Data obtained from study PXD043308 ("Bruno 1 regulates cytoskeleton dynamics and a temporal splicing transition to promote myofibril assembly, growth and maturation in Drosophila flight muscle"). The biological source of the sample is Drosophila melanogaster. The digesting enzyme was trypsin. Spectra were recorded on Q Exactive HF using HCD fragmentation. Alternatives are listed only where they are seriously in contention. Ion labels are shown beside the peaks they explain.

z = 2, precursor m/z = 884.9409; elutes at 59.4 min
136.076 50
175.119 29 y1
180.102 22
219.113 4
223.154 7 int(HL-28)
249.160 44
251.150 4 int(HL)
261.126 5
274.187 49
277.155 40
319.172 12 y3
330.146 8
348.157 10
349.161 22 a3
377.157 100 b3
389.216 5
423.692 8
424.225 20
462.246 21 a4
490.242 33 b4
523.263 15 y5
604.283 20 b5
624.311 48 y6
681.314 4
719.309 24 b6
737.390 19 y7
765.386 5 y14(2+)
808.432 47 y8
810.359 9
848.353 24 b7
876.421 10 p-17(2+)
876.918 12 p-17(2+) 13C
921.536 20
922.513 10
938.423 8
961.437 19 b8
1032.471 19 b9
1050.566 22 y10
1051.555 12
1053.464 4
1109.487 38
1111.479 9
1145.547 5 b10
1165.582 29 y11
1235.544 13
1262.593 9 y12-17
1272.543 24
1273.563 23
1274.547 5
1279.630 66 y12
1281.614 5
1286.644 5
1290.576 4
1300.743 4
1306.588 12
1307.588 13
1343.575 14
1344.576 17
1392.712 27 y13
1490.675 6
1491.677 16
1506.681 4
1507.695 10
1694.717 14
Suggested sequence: [-17.0265]-QQHLNDEIAITGFSGR
Confidence: very likely, 90%
Competing matches: none found
Mods: cyclisation to pyroglutamate on the N-terminus
Chemical formula: C76H117N23O26
Error: +7.5 ppm
Matched intensity: 53%
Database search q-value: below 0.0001
Likely also present: YLFAYGNQEYEDVR (2+, m/z 883.90): 274.187 y2 | 277.155 b2 | 389.216 y3 | 424.225 b3 | 810.359 y6 | 938.423 y7 | 1109.487 y9 | 1272.543 y10